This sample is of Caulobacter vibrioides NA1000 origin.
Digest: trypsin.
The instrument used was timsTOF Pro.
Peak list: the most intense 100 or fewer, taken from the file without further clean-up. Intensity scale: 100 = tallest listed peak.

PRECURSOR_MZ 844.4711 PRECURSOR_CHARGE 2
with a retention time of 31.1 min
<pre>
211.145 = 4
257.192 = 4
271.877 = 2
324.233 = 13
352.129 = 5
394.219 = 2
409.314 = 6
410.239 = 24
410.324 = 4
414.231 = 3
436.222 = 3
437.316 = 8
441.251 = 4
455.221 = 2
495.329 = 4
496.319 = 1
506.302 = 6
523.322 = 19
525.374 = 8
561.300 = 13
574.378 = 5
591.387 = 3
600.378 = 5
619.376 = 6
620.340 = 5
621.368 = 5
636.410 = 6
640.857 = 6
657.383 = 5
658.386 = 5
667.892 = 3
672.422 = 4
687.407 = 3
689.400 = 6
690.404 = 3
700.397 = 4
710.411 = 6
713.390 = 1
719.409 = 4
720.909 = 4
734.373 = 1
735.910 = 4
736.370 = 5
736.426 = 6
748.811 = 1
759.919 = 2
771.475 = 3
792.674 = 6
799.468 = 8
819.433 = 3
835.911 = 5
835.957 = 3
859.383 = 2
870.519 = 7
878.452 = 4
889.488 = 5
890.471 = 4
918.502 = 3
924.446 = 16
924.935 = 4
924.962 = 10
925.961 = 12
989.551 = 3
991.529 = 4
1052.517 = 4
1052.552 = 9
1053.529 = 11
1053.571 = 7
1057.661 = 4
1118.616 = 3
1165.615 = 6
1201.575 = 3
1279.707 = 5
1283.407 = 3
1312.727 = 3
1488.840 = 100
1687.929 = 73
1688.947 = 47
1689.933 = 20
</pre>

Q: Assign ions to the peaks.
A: y(7) (561.300), y(8) +K (689.400), y(10) +AE (889.488), y(11) +Y (1052.552), y(12) +I (1165.615), y(15) +PLL (1488.840), b(4) (410.239), b(5) +L (523.322), b(6) +I (636.410), b(7) +Y (799.468), b(8) +A (870.519), b(14)++ (720.909), y(15)-H2O++ (735.910), y(15)-NH3++ (736.426), b(5)-NH3 (506.302), b(6)-NH3 (619.376), a(5) (495.329), a(7) (771.475), prec-NH3++ (835.957), prec (1687.929), int. PL (211.145), int. PLLIY (600.378), y(8) isotope (690.404), prec isotope (1688.947)

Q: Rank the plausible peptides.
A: AQPLLIYAEKKGGAASA - 0.99